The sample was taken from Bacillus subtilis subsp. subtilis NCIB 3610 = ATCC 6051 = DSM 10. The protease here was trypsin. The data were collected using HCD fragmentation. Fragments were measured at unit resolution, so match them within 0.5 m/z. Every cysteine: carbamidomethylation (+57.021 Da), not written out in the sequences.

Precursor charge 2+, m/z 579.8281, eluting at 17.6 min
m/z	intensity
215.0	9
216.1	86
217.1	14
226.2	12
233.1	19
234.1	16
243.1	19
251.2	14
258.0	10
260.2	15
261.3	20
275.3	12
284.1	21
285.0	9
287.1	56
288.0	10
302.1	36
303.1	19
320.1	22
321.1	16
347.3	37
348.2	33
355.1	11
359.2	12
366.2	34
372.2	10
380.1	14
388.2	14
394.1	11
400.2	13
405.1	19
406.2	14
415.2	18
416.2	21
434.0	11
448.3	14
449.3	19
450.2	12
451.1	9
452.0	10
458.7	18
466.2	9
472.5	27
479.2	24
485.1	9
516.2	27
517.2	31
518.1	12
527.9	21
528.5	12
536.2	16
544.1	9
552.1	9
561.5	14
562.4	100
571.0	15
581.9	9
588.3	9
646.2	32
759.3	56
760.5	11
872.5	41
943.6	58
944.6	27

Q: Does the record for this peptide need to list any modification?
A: No, there is none to report.

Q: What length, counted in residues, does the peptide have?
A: The peptide is 10 residues long.

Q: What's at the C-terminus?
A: Lysine (K)

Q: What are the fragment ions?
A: 275.3 y2 +KK, 517.2 y4 +NQ, 646.2 y5 +E, 759.3 y6 +I, 872.5 y7 +L, 943.6 y8 +A, 216.1 b2 +SQ, 287.1 b3 +A, 400.2 b4 +L, 372.2 a4, 571.0 p-H2O^2+, 518.1 y4 13C, 944.6 y8 13C

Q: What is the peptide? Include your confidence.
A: SQALIENQKK
Match probability: 99%

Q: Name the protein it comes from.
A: Spore coat protein W (cotW, Q08310), residues 61 to 70.

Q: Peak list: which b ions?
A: b2, b3 and b4.